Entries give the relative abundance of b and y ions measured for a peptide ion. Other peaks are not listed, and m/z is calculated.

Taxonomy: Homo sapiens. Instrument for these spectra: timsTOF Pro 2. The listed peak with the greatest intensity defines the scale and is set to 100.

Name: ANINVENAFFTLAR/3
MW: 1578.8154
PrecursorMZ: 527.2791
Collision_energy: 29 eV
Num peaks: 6
246.156 60 y2
460.288 100 y4
512.283 15 b5
607.356 57 y5
754.425 16 y6
826.405 15 b8

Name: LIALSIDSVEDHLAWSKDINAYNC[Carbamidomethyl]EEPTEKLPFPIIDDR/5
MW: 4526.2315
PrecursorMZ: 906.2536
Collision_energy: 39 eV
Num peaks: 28
227.175 45 b2
290.146 32 y2
298.213 100 b3
364.701 66 y6++
405.173 31 y3
411.297 61 b4
486.761 60 y8++
518.257 52 y4
543.303 62 y9++
631.341 54 y5
728.394 27 y6
739.398 88 b14++
770.922 70 y13++
813.472 12 b8
835.443 100 y14++
875.462 84 y7
899.965 56 y15++
972.515 94 y8
979.980 16 y16++
1037.001 25 y17++
1085.599 15 y9
1118.533 39 y18++
1146.597 80 b21++
1154.052 49 y19++
1211.073 29 y20++
1213.694 26 y10
1267.615 14 y21++
1325.129 18 y22++

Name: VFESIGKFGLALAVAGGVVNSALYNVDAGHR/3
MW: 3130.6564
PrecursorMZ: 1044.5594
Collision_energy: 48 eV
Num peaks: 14
440.236 31 y4
558.283 21 y10++
576.303 61 b5
631.861 39 b12++
667.379 90 b13++
716.914 78 b14++
752.432 100 b15++
761.419 40 b7
1044.522 31 y9
1078.593 36 b10
1115.559 19 y10
1149.630 70 b11
1316.634 16 y12
1415.703 16 y13

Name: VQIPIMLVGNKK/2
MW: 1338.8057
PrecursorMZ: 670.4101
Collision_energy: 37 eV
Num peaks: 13
228.134 100 b2
341.218 20 b3
389.251 32 y3
446.272 44 y4
545.341 13 y5
551.355 13 b5
658.425 26 y6
682.396 7 b6
789.465 38 y7
795.480 27 b7
902.549 13 y8
999.602 64 y9
1112.686 62 y10

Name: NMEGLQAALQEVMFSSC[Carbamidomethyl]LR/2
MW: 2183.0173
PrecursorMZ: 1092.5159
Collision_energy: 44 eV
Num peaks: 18
375.133 38 b3
432.155 52 b4
448.234 40 y3
535.266 38 y4
545.239 32 b5
622.298 81 y5
673.297 36 b6
744.334 33 b7
769.366 100 y6
900.407 44 y7
999.475 49 y8
1128.518 16 y9
1256.576 17 y10
1284.625 40 b12
1369.660 38 y11
1415.666 19 b13
1511.734 16 y13
1639.793 43 y14

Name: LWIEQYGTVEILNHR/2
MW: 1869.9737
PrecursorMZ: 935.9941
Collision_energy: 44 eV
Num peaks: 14
300.171 44 b2
426.221 100 y3
539.305 49 y4
652.389 27 y5
670.356 33 b5
781.432 25 y6
880.500 45 y7
981.548 59 y8
1038.569 14 y9
1201.632 52 y10
1329.691 10 y11
1332.683 11 b11
1458.734 11 y12
1571.818 13 y13